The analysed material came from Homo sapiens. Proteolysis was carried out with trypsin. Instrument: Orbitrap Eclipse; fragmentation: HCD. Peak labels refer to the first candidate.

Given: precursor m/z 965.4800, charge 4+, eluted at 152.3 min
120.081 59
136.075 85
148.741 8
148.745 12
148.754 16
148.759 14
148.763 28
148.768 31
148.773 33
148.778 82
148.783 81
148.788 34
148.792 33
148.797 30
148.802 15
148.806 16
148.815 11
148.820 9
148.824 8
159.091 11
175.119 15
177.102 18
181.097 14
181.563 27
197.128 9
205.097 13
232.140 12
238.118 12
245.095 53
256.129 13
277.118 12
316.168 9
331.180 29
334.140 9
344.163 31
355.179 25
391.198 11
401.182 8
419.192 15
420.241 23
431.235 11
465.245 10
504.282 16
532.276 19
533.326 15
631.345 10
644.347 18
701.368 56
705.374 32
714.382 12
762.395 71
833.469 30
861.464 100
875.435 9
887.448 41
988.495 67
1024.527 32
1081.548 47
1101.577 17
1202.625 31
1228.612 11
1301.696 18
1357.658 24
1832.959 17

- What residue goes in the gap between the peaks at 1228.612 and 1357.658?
  The two peaks differ by 129.046; this matches glutamate (E), residue mass 129.043.

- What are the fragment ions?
  175.119 (y1), 232.140 (y2), 644.347 (y6), 701.368 (y7), 887.448 (y8), 988.495 (y9), 1101.577 (y10), 1202.625 (y11), 1301.696 (y12), 1832.959 (y17), 420.241 (b1), 533.326 (b2), 705.374 (b4), 762.395 (b5), 861.464 (b6), 1024.527 (b7), 1081.548 (b8), 1228.612 (b9), 1357.658 (b10), 833.469 (a6), 177.102 (internal GF-CO), 197.128 (internal VP), 205.097 (internal GF), 238.118 (internal PGT-H2O), 245.095 (internal PM(ox)), 256.129 (internal PGT), 277.118 (internal FE), 334.140 (internal GFE), 344.163 (internal PM(ox)V), 401.182 (internal M(ox)VPG), 419.192 (internal PGTY), 532.276 (internal PGTYI), 631.345 (internal PGTYIV), 120.081 (imm. F), 136.075 (imm. Y), 159.091 (imm. W)

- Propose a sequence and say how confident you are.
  {"(tmtpro)-DLGDGVYGFEYYPM(ox)VPGTYIVTITWGGQNIGR": "95%"}

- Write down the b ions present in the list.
  b1, b2, b4, b5, b6, b7, b8, b9 and b10.